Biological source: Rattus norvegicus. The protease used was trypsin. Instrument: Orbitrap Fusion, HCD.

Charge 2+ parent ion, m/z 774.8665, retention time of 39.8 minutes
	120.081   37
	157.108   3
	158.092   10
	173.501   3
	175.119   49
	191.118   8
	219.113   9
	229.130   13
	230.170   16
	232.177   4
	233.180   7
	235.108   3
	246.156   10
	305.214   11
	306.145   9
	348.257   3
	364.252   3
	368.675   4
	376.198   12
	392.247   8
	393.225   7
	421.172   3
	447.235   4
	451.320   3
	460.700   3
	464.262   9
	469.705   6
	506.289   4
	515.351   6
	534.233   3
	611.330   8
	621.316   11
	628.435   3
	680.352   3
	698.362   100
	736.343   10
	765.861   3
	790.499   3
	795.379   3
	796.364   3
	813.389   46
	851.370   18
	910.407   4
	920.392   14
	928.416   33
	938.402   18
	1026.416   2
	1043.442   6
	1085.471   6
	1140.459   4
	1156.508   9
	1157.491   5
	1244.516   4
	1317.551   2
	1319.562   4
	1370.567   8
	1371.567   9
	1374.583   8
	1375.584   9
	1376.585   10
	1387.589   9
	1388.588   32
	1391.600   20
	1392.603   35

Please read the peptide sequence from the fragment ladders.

The precursor has m/z 774.8665 and charge 2+, which gives a neutral mass of 1547.718 Da.

y series, reading in from the C-terminus, initial value water plus a proton (19.018):
y1 175.119: +156.101 = R
y2 246.156: +71.037 = A
y3 393.225: +147.069 = F
y4 464.262: +71.037 = A
y5 611.330: +147.068 = F
y6 698.362: +87.032 = S
y7 813.389: +115.027 = D
y8 928.416: +115.027 = D
y9 1043.442: +115.026 = D
y10 1157.491: +114.049 = N
Whole peptide (MH+) minus the last y ion: 391.23 = S with the terminal +304.21

b fragments, read from the N-terminus, starting with one proton (1.007):
b1 392.247: +391.240 = S with the terminal +304.21
b2 506.289: +114.042 = N
b3 621.316: +115.027 = D
b4 736.343: +115.027 = D
b5 851.370: +115.027 = D
b6 938.402: +87.032 = S
b7 1085.471: +147.069 = F
b8 1156.508: +71.037 = A
The last b ion falls 374.21 short of MH+ minus water, which corresponds to a gap, not read here

Peptide: [TMTpro]-SNDDDSFAFAR | calculated mass: 1547.718 Da.

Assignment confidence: 0.99
Ion assignments:
y1: 175.12
y2: 246.16
y3: 393.23
y4: 464.26
y5: 611.33
y6: 698.36
y7: 813.39
y8: 928.42
y9: 1043.44
y10: 1157.49
b1: 392.25
b2: 506.29
b3: 621.32
b4: 736.34
b5: 851.37
b6: 938.40
b7: 1085.47
b8: 1156.51
y1-H2O: 157.11
y1-NH3: 158.09
y2-NH3: 229.13
y3-NH3: 376.20
y4-NH3: 447.24
y6-H2O: 680.35
y7-H2O: 795.38
y7-NH3: 796.36
y8-H2O: 910.41
y9-NH3: 1026.42
y10-NH3: 1140.46
b6-H2O: 920.39
a1: 364.25
precursor-H2O^2+: 765.86
int. FA-CO: 191.12
int. FA: 219.11
int. SF: 235.11
int. SFA: 306.15
int. DSFA: 421.17
imm F: 120.08
tag ion: 305.21